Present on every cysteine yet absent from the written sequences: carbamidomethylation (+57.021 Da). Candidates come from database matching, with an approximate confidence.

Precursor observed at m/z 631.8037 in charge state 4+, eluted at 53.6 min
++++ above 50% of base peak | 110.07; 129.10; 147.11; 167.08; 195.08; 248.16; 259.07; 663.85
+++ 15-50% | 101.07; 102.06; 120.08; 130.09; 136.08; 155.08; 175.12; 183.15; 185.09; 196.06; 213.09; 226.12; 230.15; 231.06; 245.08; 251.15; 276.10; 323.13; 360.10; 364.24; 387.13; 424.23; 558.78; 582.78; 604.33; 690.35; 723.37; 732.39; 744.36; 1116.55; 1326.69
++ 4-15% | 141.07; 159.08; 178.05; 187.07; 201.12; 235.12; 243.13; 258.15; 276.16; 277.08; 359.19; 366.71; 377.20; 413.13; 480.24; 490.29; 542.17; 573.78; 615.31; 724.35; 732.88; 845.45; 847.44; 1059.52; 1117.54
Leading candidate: EM[Oxidation]QADDELLHPLGPDDKNIETK, 99%
PTMs: oxidation on M2
Calculated mass: 2523.1799 Da
Explained intensity: 66%
Bonds covered: 13 of 21
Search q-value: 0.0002
Protein match: Serine/threonine-protein kinase RIO2 (RIOK2, Q9BVS4)
Location: 308-329
Species: Homo sapiens
Marked peaks: b2-H2O 259.07, imm H 110.07, y1-H2O 129.10, y2 248.16, y12++ 663.85, y1 147.11, b3-H2O 387.13, y7++ 424.23, a1 102.06, y12 1326.69, imm Q 101.07, y1-NH3 130.09, b2-CH4SO 213.09, y5 604.33, y13-H2O++ 723.37, y10++ 558.78, y10 1116.55, internal LH 251.15, internal DDE 360.10, internal M[Oxidation]Q 276.10, internal GP 155.08, internal DE 245.08, internal LLH 364.24, internal DD 231.06, y2-H2O 230.15, b2 277.08, y3-H2O 359.19, internal AD-CO 159.08, y9 1059.52, internal AD 187.07, y4 490.29, internal PLGPD 480.24, internal HP 235.12, y15++ 845.45, y3 377.20, y11++ 615.31, y6++ 366.71, internal EL 243.13

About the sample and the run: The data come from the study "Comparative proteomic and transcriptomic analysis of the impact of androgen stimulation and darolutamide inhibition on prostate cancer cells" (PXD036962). The sample material stems from Homo sapiens. Experimental condition: strain: VCaP; material: prostate cancer cell line. Enzyme used for proteolysis: trypsin. The instrument in this experiment was Q Exactive Plus; ions were fragmented by HCD.